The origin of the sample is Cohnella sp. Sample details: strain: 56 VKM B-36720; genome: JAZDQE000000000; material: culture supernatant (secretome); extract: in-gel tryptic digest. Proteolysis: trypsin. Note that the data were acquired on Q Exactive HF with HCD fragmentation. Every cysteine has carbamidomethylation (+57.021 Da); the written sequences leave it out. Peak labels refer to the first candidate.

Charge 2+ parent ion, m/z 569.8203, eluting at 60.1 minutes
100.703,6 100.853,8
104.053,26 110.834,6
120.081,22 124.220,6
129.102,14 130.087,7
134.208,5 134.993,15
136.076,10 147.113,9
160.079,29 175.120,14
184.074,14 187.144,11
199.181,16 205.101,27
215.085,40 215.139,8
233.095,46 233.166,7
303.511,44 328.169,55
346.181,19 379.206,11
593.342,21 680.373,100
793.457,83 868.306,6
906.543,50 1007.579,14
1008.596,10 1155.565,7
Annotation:
* 104.05 = imm M
* 120.08 = imm F
* 175.12 = y1
* 187.14 = internal TI-CO
* 205.10 = a2
* 215.09 = b2-H2O
* 215.14 = internal TI
* 233.10 = b2
* 328.17 = b3-H2O
* 346.18 = b3
* 379.21 = y3
* 593.34 = y5
* 680.37 = y6
* 793.46 = y7
* 906.54 = y8
* 1007.58 = y9
What it could be:
- MTILSTLGFR (confident)
Mods: none; Chemical formula: C51H87N13O14S; Monoisotopic mass: 1137.6216 Da; Mass error: +3.9 ppm; Share of listed intensity explained: 71%; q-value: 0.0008; From protein: Homoserine dehydrogenase (KB449_07850, A0ABT6TDU3); Location: 206-215; Measured neutral mass: 1137.626 Da; Order not shown by the fragments: T6-L7, G8-F9